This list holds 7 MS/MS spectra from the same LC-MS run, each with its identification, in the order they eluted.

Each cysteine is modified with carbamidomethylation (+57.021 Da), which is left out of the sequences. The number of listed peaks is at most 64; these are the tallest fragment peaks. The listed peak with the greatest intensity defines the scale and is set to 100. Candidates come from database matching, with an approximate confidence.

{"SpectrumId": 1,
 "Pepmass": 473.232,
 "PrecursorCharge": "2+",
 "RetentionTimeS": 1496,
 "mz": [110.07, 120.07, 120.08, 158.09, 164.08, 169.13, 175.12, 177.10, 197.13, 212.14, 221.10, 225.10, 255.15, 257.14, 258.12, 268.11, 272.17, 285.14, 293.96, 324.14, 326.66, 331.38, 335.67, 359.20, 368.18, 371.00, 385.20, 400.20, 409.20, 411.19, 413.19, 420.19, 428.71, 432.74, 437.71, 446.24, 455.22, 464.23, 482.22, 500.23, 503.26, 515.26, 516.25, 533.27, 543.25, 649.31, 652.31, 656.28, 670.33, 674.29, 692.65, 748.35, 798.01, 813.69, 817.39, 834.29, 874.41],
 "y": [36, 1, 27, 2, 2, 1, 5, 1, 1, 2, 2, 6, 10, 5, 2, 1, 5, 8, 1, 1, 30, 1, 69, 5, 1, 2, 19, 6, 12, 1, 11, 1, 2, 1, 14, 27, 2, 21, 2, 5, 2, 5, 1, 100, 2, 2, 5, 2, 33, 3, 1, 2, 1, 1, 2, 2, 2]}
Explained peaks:
- 110.07: immonium H
- 120.08: immonium F
- 158.09: y1-NH3
- 175.12: y1
- 225.10: int(HS)
- 255.15: y2-NH3
- 257.14: int(FH-CO)
- 258.12: b3-H2O
- 272.17: y2
- 285.14: int(FH)
- 326.66: y6-H2O^2
- 335.67: y6^2
- 359.20: y3
- 385.20: a4
- 400.20: y7-H2O^2
- 409.20: y7^2
- 413.19: b4
- 428.71: y8-H2O^2
- 437.71: y8^2
- 446.24: y4
- 464.23: precursor-H2O^2
- 482.22: b5-H2O
- 500.23: b5
- 515.26: y5-H2O
- 533.27: y5
- 652.31: y6-H2O
- 656.28: b7-H2O
- 670.33: y6
- 674.29: b7
- 817.39: y7
- 874.41: y8
Assignment: AGFHSSSPR (confident)
Theoretical neutral mass: 944.4464 Da
Explained intensity: 92%
Source protein: KN motif and ankyrin repeat domain-containing protein 4 (KANK4, Q5T7N3)
Protein's organism: Homo sapiens

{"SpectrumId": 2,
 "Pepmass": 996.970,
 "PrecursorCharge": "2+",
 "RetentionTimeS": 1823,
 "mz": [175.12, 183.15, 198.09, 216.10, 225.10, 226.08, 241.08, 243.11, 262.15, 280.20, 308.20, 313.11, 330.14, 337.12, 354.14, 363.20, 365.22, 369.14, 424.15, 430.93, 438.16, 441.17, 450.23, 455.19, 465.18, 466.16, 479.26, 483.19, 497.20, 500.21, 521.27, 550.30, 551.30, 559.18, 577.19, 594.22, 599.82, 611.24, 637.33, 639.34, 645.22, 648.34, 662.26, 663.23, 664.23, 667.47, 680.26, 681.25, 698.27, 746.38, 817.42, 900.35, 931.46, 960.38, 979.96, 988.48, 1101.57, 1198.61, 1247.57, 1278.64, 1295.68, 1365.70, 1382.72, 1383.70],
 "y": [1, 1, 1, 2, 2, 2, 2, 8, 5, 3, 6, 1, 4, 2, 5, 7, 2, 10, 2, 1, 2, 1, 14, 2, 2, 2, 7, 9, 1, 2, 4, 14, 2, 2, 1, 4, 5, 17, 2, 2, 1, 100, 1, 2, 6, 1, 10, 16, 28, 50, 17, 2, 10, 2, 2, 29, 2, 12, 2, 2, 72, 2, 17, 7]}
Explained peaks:
- 175.12: y1
- 198.09: int(QS-H2O)
- 216.10: int(QS)
- 241.08: b2
- 243.11: int(QN)
- 262.15: y2
- 308.20: int(PPL)
- 330.14: int(NQS)
- 363.20: y3
- 365.22: int(PPLG)
- 369.14: b3
- 450.23: y4
- 455.19: a4
- 465.18: b4-H2O
- 466.16: b4-NH3
- 479.26: int(PPLGN)
- 483.19: b4
- 500.21: int(EQNQ)
- 521.27: y5
- 550.30: int(PPLGNA)
- 594.22: b5-NH3
- 599.82: y12^2
- 611.24: b5
- 639.34: y13-H2O^2
- 648.34: y13^2
- 680.26: b6-H2O
- 681.25: b6-NH3
- 698.27: b6
- 746.38: y7
- 817.42: y8
- 931.46: y9
- 988.48: y10
- 1101.57: y11
- 1247.57: b12
- 1278.64: y13-NH3
- 1295.68: y13
- 1382.72: y14
Assignment: [-17.0265]-QEQNQSPPLGNAPQASTSR (probable)
Theoretical neutral mass: 1991.9297 Da
Explained intensity: 88%
Source protein: KN motif and ankyrin repeat domain-containing protein 4 (KANK4, Q5T7N3)
Protein's organism: Homo sapiens

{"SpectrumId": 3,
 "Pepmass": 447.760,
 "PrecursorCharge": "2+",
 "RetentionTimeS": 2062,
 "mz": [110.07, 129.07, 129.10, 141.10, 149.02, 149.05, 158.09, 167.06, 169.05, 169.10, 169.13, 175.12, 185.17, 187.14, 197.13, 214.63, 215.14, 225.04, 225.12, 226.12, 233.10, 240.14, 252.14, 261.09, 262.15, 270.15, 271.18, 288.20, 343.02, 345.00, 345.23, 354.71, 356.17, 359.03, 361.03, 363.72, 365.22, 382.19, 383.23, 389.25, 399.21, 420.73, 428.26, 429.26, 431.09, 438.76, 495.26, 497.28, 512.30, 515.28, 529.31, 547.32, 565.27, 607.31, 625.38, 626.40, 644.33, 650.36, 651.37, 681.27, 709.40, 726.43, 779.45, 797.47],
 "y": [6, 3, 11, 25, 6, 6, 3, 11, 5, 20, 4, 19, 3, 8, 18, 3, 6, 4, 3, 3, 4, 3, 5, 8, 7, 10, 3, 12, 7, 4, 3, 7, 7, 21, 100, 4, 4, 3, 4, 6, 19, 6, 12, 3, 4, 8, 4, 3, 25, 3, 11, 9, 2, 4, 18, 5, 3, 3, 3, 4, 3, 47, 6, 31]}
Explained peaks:
- 110.07: immonium H
- 141.10: a2
- 158.09: y1-NH3
- 169.10: b2
- 175.12: y1
- 187.14: int(TL-CO)
- 197.13: int(TL-H2O)
- 215.14: int(TL)
- 252.14: b3-H2O
- 262.15: y2
- 270.15: b3
- 354.71: y6-H2O^2
- 363.72: y6^2
- 365.22: b4-H2O
- 382.19: y3-NH3
- 383.23: b4
- 399.21: y3
- 438.76: precursor-H2O^2
- 512.30: y4
- 625.38: y5
- 709.40: y6-NH3
- 726.43: y6
- 779.45: y7-H2O
- 797.47: y7
Assignment: PATLLHSR (probable)
Theoretical neutral mass: 893.5083 Da
Explained intensity: 49%
Source protein: KN motif and ankyrin repeat domain-containing protein 4 (KANK4, Q5T7N3)
Protein's organism: Homo sapiens

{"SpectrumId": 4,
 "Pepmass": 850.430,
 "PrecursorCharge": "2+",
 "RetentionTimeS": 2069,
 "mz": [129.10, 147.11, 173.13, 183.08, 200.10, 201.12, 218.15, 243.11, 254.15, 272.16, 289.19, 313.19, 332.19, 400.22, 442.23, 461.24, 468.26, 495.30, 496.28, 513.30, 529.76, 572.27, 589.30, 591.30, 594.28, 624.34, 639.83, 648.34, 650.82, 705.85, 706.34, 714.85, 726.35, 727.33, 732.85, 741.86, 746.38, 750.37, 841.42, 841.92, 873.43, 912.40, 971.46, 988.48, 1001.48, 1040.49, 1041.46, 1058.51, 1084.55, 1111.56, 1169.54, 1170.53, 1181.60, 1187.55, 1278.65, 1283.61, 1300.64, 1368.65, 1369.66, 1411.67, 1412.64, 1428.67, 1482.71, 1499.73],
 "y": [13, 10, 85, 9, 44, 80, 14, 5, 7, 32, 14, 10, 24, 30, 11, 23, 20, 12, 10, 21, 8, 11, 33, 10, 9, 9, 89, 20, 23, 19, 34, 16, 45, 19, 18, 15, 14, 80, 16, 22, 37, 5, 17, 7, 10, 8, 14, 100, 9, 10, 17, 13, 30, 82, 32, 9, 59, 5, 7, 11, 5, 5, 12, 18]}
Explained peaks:
- 129.10: y1-H2O
- 147.11: y1
- 173.13: a2
- 200.10: int(AQ)
- 201.12: b2
- 218.15: y2
- 254.15: b3-H2O
- 272.16: b3
- 313.19: int(AQL)
- 332.19: y3
- 400.22: b4
- 442.23: int(AQLE)
- 461.24: y4
- 495.30: b5-H2O
- 496.28: b5-NH3
- 513.30: b5
- 529.76: y9^2
- 572.27: y5-NH3
- 589.30: y5
- 594.28: y10^2
- 624.34: b6-H2O
- 650.82: y11^2
- 705.85: y12-H2O^2
- 706.34: y12-NH3^2
- 714.85: y12^2
- 726.35: y6
- 732.85: b13-H2O^2
- 741.86: b13^2
- 750.37: y13^2
- 841.42: precursor-H2O^2
- 841.92: precursor-NH3^2
- 873.43: y7
- 1001.48: y8
- 1040.49: y9-H2O
- 1058.51: y9
- 1111.56: b10
- 1169.54: y10-H2O
- 1170.53: y10-NH3
- 1187.55: y10
- 1283.61: y11-NH3
- 1300.64: y11
- 1368.65: b12
- 1369.66: b12 M+1
- 1411.67: y12-NH3
- 1482.71: b13
- 1499.73: y13
Assignment: TVAQLEGQFHQENAK (confident)
Theoretical neutral mass: 1698.8325 Da
Explained intensity: 79%
Source protein: KN motif and ankyrin repeat domain-containing protein 4 (KANK4, Q5T7N3)
Protein's organism: Homo sapiens

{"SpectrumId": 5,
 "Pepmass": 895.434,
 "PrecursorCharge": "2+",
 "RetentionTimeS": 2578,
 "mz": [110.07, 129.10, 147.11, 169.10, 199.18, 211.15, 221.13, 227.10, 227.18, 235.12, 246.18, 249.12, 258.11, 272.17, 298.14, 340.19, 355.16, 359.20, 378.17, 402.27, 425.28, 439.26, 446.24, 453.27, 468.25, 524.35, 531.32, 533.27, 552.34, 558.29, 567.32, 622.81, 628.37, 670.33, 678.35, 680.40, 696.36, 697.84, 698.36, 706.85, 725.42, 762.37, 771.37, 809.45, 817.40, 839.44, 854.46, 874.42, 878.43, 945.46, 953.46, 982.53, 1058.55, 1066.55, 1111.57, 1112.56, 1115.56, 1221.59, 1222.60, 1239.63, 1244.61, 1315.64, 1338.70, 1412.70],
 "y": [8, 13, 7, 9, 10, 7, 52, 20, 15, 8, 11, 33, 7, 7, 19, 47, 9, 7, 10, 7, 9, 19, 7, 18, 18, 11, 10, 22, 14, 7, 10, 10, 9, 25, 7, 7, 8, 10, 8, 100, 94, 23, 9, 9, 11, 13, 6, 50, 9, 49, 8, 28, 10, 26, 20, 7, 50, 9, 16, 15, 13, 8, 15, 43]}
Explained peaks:
- 110.07: immonium H
- 169.10: int(PA)
- 221.13: a2
- 227.10: int(EP)
- 249.12: b2
- 258.11: int(AEG)
- 272.17: y2
- 298.14: int(EPA)
- 355.16: int(PAEG)
- 359.20: y3
- 378.17: b3
- 446.24: y4
- 533.27: y5
- 558.29: y11^2
- 622.81: y12^2
- 670.33: y6
- 697.84: y14-H2O^2
- 706.85: y14^2
- 762.37: y15-H2O^2
- 771.37: y15^2
- 817.40: y7
- 874.42: y8
- 945.46: y9
- 1058.55: y10
- 1115.56: y11
- 1244.61: y12
- 1315.64: y13
- 1412.70: y14
Assignment: TFEPAEGLAGFHSSSPR (confident)
Theoretical neutral mass: 1788.8431 Da
Explained intensity: 53%
Source protein: KN motif and ankyrin repeat domain-containing protein 4 (KANK4, Q5T7N3)
Protein's organism: Homo sapiens
Another precursor seems to contribute: IPELVQEGAEPPEGVVK, 2+, precursor 895.98. Ions: y1 147.11, b2 211.15, y2 246.18, b3 340.19, y4 402.27, b4 453.27, y5 531.32, b5 552.34, y6 628.37, b6 680.40, y7 725.42, b7 809.45, y8 854.46, y10 982.53, b10 1066.55, y11 1111.57, y12 1239.63, y13 1338.70

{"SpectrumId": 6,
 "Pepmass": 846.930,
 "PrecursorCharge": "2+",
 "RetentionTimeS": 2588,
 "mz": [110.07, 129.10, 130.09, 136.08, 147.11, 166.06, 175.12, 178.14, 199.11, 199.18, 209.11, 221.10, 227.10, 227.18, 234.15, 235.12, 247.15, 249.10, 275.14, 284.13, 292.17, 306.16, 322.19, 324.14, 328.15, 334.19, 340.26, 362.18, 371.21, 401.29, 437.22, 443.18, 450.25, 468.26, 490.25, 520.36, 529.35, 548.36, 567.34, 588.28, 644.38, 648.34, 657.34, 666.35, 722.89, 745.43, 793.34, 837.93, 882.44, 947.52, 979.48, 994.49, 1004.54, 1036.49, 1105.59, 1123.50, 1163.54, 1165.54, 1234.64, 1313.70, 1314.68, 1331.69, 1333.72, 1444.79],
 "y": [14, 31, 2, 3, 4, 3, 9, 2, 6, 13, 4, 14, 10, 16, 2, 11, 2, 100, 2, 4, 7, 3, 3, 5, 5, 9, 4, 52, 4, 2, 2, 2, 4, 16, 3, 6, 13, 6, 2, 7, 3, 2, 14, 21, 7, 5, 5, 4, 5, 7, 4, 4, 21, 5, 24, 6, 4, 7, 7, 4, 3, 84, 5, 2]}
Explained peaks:
- 110.07: immonium H
- 175.12: y1
- 199.11: int(PE-CO)
- 199.18: int(LL-CO)
- 221.10: a2
- 227.10: int(PE)
- 227.18: int(LL)
- 249.10: b2
- 328.15: int(PET)
- 334.19: a3
- 362.18: b3
- 401.29: y3
- 529.35: y4
- 588.28: b5
- 644.38: y5
- 657.34: y12-H2O^2
- 666.35: y12^2
- 722.89: y13^2
- 745.43: y6
- 837.93: precursor-H2O^2
- 947.52: y8
- 1004.54: y9
- 1105.59: y10
- 1234.64: y11
- 1331.69: y12
Assignment: [-17.0265]-QHLPETGTTTDQLLR (probable)
Theoretical neutral mass: 1691.8479 Da
Explained intensity: 71%
Source protein: KN motif and ankyrin repeat domain-containing protein 4 (KANK4, Q5T7N3)
Protein's organism: Homo sapiens

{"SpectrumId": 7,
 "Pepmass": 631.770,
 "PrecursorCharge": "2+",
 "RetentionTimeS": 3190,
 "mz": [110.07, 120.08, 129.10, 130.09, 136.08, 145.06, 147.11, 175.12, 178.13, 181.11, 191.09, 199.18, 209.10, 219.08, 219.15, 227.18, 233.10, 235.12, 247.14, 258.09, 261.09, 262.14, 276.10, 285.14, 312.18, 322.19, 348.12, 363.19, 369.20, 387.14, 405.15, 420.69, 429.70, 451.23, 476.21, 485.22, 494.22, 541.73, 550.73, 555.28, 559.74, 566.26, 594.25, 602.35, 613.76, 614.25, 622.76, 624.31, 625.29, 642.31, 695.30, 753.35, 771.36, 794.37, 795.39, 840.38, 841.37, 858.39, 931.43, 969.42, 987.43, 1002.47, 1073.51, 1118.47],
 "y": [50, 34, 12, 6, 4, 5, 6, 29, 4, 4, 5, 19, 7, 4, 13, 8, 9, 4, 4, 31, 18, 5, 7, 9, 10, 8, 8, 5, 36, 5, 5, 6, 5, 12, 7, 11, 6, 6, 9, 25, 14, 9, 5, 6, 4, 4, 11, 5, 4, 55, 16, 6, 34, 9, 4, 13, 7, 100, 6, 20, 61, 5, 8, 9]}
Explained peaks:
- 110.07: immonium H
- 145.06: b2
- 175.12: y1
- 191.09: int(SM-CO)
- 219.08: int(SM)
- 233.10: int(ME-CO)
- 258.09: b3-H2O
- 261.09: int(ME)
- 276.10: b3
- 312.18: y2
- 348.12: int(SME)
- 369.20: y3
- 387.14: b4-H2O
- 405.15: b4
- 420.69: y7-H2O^2
- 429.70: y7^2
- 485.22: y8-H2O^2
- 494.22: y8^2
- 550.73: y9-H2O^2
- 555.28: y4
- 559.74: y9^2
- 594.25: y10-H2O^2
- 622.76: precursor-H2O^2
- 624.31: y5-H2O
- 625.29: y5-NH3
- 642.31: y5
- 753.35: y6-H2O
- 771.36: y6
- 840.38: y7-H2O
- 841.37: y7-NH3
- 858.39: y7
- 969.42: y8-H2O
- 987.43: y8
- 1118.47: y9
Assignment: GSMESESWGHR (confident)
Theoretical neutral mass: 1261.5146 Da
Explained intensity: 72%
Source protein: KN motif and ankyrin repeat domain-containing protein 4 (KANK4, Q5T7N3)
Protein's organism: Homo sapiens

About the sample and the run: The sample was taken from Homo sapiens. The fragments were produced by HCD.